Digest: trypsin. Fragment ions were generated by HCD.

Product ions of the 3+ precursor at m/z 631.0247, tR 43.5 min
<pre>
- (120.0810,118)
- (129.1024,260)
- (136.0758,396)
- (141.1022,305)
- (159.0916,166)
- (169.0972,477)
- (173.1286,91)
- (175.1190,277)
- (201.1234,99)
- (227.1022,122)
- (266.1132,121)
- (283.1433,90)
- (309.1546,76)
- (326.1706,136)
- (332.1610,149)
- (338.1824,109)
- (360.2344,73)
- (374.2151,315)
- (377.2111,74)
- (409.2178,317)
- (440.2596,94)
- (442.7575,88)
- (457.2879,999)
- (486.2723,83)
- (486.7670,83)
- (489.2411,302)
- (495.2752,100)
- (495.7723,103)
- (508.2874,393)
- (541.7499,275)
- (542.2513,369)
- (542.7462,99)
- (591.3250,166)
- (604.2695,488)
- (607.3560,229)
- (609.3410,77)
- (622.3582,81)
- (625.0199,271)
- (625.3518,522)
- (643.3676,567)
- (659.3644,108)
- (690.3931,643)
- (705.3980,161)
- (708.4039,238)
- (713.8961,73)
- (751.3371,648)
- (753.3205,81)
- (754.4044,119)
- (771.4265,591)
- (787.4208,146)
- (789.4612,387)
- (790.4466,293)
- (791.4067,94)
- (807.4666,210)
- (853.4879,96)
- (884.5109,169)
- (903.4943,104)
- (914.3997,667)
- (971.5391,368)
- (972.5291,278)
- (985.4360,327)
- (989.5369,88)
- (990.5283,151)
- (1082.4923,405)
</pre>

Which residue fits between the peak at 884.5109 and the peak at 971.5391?
The separation is 87.0282, consistent with serine (S) at residue mass 87.0320.

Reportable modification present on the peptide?
None.

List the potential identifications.
* QGPAKPEVLSIQWPGKR (almost certain)

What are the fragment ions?
175.1190 [y1]; 360.2344 [y3]; 457.2879 [y4]; 643.3676 [y5]; 771.4265 [y6]; 884.5109 [y7]; 442.7575 [y7++]; 971.5391 [y8]; 486.2723 [y8++]; 705.3980 [y12++]; 853.4879 [y15++]; 283.1433 [b3]; 440.2596 [y4-NH3]; 754.4044 [y6-NH3]; 266.1132 [b3-NH3]; 903.4943 [b9-NH3]; 989.5369 [b10-H2O]; 990.5283 [b10-NH3]; 495.2752 [b10-H2O++]; 495.7723 [b10-NH3++]; 625.0199 [p-H2O+++]; 625.3518 [p-NH3+++]; 326.1706 [int(PEV)]; 622.3582 [int(PAKPEV)]; 159.0916 [imm W]

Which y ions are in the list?
y1, y3, y4, y5, y6, y7, y8, y12 and y15.

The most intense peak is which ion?
What appears at m/z 457.2879 is y4, namely the last 4 residues (PGKR), charge 1+.